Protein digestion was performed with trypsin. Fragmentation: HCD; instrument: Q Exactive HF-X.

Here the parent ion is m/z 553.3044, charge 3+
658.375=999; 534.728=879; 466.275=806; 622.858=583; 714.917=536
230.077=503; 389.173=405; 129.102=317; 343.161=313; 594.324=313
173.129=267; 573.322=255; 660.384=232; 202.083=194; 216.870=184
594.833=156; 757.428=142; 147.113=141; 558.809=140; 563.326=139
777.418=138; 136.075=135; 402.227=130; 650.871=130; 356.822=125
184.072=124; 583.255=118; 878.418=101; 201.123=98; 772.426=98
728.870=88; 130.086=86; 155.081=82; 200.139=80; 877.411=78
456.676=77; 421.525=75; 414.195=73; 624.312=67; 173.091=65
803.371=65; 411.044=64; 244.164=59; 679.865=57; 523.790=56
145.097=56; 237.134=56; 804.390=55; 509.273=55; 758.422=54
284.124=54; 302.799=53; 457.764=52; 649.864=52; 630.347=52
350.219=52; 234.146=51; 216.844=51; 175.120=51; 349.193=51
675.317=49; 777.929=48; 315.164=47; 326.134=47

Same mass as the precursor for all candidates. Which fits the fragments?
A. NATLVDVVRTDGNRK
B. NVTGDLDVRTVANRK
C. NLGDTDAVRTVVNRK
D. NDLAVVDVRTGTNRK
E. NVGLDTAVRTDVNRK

Selected: D, NDLAVVDVRTGTNRK.

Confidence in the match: 99%
What each peak is: y1-H2O (129.102); y1-NH3 (130.086); y1 (147.113); a2 (202.083); b2 (230.077); a3 (315.164); b3-NH3 (326.134); b3 (343.161); b4 (414.195); y8-NH3++ (457.764); y8++ (466.275); y9++ (523.790); y10++ (573.322); b6-H2O (594.324); y11++ (622.858); y12-NH3++ (649.864); y12++ (658.375); y13++ (714.917); y14++ (772.426)